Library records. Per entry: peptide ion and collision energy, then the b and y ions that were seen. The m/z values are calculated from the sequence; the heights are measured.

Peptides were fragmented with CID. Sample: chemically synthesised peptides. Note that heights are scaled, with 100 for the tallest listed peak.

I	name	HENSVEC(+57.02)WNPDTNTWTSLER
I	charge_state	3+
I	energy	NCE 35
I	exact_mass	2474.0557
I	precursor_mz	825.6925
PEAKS
267.109: 1% <b2>
284.130: 5% <b5²⁺>
304.162: 7% <y2>
381.152: 6% <b3>
396.206: 2% <y6²⁺>
417.246: 8% <y3>
446.730: 1% <y7²⁺>
468.184: 5% <b4>
504.278: 36% <y4>
521.706: 9% <b8²⁺>
554.275: 4% <y9²⁺>
567.252: 14% <b5>
578.727: 29% <b9²⁺>
605.325: 53% <y5>
627.254: 9% <b10²⁺>
660.315: 90% <y11²⁺>
684.767: 5% <b11²⁺>
696.295: 41% <b6>
717.336: 30% <y12²⁺>
791.405: 36% <y6>
792.313: 32% <b13²⁺>
810.376: 26% <y13²⁺>
842.836: 27% <b14²⁺>
856.325: 27% <b7>
890.391: 11% <y14²⁺>
892.452: 19% <y7>
935.876: 27% <b15²⁺>
954.913: 18% <y15²⁺>
1004.447: 8% <y16²⁺>
1006.495: 11% <y8>
1042.405: 31% <b8>
1047.963: 1% <y17²⁺>
1086.458: 9% <b18²⁺>
1107.543: 11% <y9>
1150.979: 15% <b19²⁺>
1156.448: 100% <b9>
1169.506: 4% <y19²⁺>
1222.570: 9% <y10>
1319.623: 47% <y11>
1368.527: 4% <b11>
1433.666: 11% <y12>
1469.575: 1% <b12>

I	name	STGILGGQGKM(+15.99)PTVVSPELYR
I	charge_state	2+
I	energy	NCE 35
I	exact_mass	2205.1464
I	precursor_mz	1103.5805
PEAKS
338.182: 2% <y2>
359.193: 1% <b4>
450.251: 1% <b10²⁺>
451.266: 6% <y3>
472.277: 3% <b5>
529.298: 1% <b6>
572.295: 1% <b12²⁺>
580.309: 1% <y4>
586.320: 1% <b7>
622.819: 1% <b13²⁺>
654.337: 1% <y11²⁺>
672.353: 1% <b14²⁺>
677.362: 28% <y5>
714.378: 6% <b8>
718.384: 2% <y12²⁺>
764.394: 61% <y6>
765.403: 16% <b16²⁺>
771.400: 4% <b9>
810.924: 1% <y14²⁺>
813.930: 1% <b17²⁺>
839.435: 7% <y15²⁺>
863.462: 32% <y7>
867.946: 14% <y16²⁺>
878.451: 1% <b18²⁺>
899.495: 19% <b10>
924.488: 12% <y17²⁺>
962.531: 13% <y8>
981.030: 3% <y18²⁺>
1009.541: 11% <y19²⁺>
1016.525: 2% <b20²⁺>
1046.530: 24% <b11>
1063.578: 17% <y9>
1143.583: 2% <b12>
1160.631: 100% <y10>
1244.630: 21% <b13>
1307.666: 38% <y11>
1343.699: 10% <b14>
1435.761: 4% <y12>
1442.767: 16% <b15>
1492.783: 19% <y13>
1529.799: 9% <b16>
1620.841: 3% <y14>
1626.852: 1% <b17>
1677.863: 4% <y15>
1734.884: 8% <y16>
1755.895: 3% <b18>
1847.968: 2% <y17>
1868.979: 1% <b19>
1961.052: 1% <y18>

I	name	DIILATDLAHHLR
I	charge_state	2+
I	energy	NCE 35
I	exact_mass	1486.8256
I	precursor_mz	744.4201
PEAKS
229.118: 16% <b2>
288.203: 12% <y2>
342.202: 46% <b3>
425.262: 49% <y3>
431.238: 6% <y7²⁺>
455.286: 18% <b4>
481.762: 10% <y8²⁺>
517.281: 19% <y9²⁺>
526.324: 19% <b5>
532.293: 1% <b10²⁺>
562.321: 84% <y4>
573.823: 56% <y10²⁺>
627.371: 9% <b6>
630.365: 66% <y11²⁺>
633.358: 56% <y5>
657.364: 4% <b12²⁺>
686.907: 28% <y12²⁺>
746.442: 3% <y6>
855.482: 12% <b8>
861.469: 46% <y7>
926.519: 15% <b9>
962.517: 100% <y8>
1033.554: 96% <y9>
1063.578: 25% <b10>
1146.638: 43% <y10>
1200.637: 16% <b11>
1259.722: 5% <y11>
1313.721: 17% <b12>
1372.806: 1% <y12>